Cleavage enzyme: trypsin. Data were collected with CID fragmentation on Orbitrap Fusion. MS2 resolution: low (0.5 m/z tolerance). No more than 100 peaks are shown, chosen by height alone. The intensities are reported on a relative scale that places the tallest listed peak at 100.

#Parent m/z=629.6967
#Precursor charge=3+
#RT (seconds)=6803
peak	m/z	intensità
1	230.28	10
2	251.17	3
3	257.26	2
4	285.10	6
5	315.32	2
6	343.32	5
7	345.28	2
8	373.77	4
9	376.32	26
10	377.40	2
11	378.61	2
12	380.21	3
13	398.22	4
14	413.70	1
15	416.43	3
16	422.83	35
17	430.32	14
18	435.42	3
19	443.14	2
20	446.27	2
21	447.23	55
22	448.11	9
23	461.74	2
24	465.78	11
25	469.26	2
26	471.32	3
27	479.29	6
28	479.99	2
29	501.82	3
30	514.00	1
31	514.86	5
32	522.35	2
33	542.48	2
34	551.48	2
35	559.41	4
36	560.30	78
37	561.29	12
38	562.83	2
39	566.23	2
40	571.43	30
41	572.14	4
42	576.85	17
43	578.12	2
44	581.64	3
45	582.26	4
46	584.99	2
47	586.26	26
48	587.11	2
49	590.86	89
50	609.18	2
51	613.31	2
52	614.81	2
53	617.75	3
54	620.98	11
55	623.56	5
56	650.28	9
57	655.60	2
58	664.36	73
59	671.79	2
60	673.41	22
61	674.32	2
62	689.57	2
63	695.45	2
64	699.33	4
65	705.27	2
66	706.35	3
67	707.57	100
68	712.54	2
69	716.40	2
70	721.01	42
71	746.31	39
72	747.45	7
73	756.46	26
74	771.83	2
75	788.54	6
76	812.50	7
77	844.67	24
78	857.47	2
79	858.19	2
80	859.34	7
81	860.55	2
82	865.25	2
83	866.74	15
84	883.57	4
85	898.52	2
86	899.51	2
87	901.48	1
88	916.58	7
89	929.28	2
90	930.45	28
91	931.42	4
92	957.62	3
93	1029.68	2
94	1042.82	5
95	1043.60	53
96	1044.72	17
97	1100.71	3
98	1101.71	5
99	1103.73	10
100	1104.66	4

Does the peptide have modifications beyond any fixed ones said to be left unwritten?
Modified: yes (a TMT 6/10/11-plex tag on the N-terminus and a TMT 6/10/11-plex tag on K13).

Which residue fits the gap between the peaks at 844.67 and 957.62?
The gap is 112.95, which matches leucine or isoleucine (L/I), residue mass 113.08.

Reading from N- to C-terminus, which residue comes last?
Lysine, written K.

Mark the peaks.
mz,ion
376.32,y1 +K[TMT6plex]
447.23,y2 +A
560.30,y3 +L
707.57,y4 +F
844.67,y5 +H
422.83,y5(2+)
957.62,y6 +L
479.29,y6(2+)
514.86,y7(2+) +A
571.43,y8(2+) +L
416.43,b2 +[TMT6plex]-DA
746.31,b5 +TND
859.34,b6 +L
930.45,b7 +A
465.78,b7(2+)
1043.60,b8 +L
590.86,b9(2+) +H
664.36,b10(2+) +F
721.01,b11(2+) +L
756.46,b12(2+) +A
542.48,y3-H2O
398.22,b2-H2O
430.32,b6(2+) or y2-NH3
377.40,y1 isotope
448.11,y2 isotope
561.29,y3 isotope
747.45,b5 isotope
931.42,b7 isotope
1044.72,b8 isotope

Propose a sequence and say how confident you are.
- [TMT6plex]-DATNDLALHFLAK[TMT6plex]	0.99

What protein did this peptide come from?
T-complex protein 1 subunit delta (PAPYR_8727, A0ABQ8UA52), residues 287 to 299.

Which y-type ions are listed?
y1, y2, y3, y4, y5, y6, y7 and y8.